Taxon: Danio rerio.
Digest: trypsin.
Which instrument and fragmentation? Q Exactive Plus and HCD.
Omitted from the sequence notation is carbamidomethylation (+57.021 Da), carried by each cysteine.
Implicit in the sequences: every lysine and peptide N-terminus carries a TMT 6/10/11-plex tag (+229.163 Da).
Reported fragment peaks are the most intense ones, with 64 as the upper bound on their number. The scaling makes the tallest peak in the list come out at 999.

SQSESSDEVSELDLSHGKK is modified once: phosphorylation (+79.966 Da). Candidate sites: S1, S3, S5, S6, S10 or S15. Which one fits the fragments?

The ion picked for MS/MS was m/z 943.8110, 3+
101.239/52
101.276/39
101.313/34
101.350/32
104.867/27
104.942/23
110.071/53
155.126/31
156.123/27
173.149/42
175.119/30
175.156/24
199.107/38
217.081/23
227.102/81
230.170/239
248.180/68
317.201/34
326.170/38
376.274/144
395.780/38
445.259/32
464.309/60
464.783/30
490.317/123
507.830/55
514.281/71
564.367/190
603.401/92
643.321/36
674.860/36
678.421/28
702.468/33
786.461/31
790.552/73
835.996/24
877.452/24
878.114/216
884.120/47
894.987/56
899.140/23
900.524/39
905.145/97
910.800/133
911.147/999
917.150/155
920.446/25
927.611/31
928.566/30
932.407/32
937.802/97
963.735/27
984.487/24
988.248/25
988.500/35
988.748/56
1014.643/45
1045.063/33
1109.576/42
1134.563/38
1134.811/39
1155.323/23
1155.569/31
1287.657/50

The peptide is SQS(ph)ESSDEVSELDLSHGKK, with the modification on S3. Agreement with b1 at 317.201 and b2 at 445.259 is found for S3 but not for S1. Supporting ion data: y15²⁺ at 1045.063 and y16²⁺ at 1109.576. Fit: S3, not S5. When tested against y15²⁺ at 1045.063 and y16²⁺ at 1109.576, the placement at S3 holds and the placement at S6 does not.

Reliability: fairly confident
Marked peaks: 110.071 -> H immonium, 217.081 -> int(ES), 230.170 -> cleaved tag, 317.201 -> b1, 376.274 -> y1, 395.780 -> y3²⁺, 445.259 -> b2, 464.309 -> y4²⁺, 507.830 -> y5²⁺, 514.281 -> b3-H3PO4, 564.367 -> y6²⁺, 643.321 -> b4-H3PO4, 678.421 -> y8²⁺, 786.461 -> y10²⁺, 790.552 -> y3, 835.996 -> y11²⁺, 911.147 -> parent-H3PO4³⁺, 927.611 -> y4, 932.407 -> b7-H3PO4, 937.802 -> parent-H2O³⁺, 1014.643 -> y5, 1045.063 -> y15²⁺, 1109.576 -> y16²⁺